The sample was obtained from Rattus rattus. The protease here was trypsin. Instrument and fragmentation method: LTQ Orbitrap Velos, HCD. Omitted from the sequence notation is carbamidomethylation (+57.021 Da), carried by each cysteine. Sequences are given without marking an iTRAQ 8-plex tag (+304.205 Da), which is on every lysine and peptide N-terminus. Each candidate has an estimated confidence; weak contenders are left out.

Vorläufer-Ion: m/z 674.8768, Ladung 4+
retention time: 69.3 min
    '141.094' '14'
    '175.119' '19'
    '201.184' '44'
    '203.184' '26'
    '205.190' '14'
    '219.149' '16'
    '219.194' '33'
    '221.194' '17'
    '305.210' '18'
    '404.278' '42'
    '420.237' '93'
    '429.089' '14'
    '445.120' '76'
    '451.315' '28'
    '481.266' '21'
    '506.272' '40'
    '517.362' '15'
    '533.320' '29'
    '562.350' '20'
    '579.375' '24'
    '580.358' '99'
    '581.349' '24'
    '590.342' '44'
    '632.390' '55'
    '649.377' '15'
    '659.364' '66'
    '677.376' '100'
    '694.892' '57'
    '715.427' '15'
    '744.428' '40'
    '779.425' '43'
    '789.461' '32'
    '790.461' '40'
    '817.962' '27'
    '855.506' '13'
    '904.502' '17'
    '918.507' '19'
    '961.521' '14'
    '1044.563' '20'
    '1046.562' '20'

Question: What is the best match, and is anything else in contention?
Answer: DLGSLNGTFVNDVRIPDQK
Match probability: 99%

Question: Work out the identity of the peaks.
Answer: 305.210 [whole tag]; 420.237 [b1]; 451.315 [y1]; 533.320 [b2]; 562.350 [a3]; 579.375 [y2]; 580.358 [y7++]; 590.342 [b3]; 649.377 [a4]; 659.364 [b4-H2O]; 677.376 [b4]; 694.892 [y9++]; 744.428 [y10++]; 790.461 [b5]; 817.962 [y11++]; 904.502 [b6]; 961.521 [b7]; 1044.563 [b8-H2O]